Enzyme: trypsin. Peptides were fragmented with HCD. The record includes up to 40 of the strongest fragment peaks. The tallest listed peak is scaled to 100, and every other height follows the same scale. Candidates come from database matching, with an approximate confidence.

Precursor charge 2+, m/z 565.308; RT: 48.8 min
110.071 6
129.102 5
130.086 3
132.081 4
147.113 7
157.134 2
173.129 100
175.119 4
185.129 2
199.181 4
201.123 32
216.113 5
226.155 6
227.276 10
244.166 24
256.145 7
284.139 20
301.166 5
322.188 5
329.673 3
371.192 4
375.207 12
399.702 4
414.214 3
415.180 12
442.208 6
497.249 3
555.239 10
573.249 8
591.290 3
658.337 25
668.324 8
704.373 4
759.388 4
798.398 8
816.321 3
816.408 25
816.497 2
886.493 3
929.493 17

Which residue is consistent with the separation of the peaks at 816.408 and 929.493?
The distance between the peaks is 113.085, which fits the residue mass of leucine or isoleucine (L/I), 113.084.

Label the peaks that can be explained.
147.113 y1 +K
244.166 y2 +P
375.207 y3 +M
658.337 y5 +PW
329.673 y5++
759.388 y6 +T
816.408 y7 +G
929.493 y8 +I
201.123 b2 +SL
129.102 y1-H2O
130.086 y1-NH3
226.155 y2-H2O
371.192 y6-H2O++
798.398 y7-H2O
399.702 y7-H2O++
173.129 a2
256.145 PW-CO internal
284.139 PW internal
415.180 PWM internal
442.208 GTPW internal

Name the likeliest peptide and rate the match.
SLIGTPWMPK
Certainty: 99%
Also possible: none

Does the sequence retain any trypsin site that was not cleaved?
Missed sites: 0.

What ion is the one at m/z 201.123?
The signal at m/z 201.123 corresponds to b2, namely the first 2 residues (SL), charge 1+.

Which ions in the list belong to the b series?
b2.

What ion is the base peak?
The ion a2 gives the peak at m/z 173.129; it corresponds to the first 2 residues (SL), charge 1+, minus CO.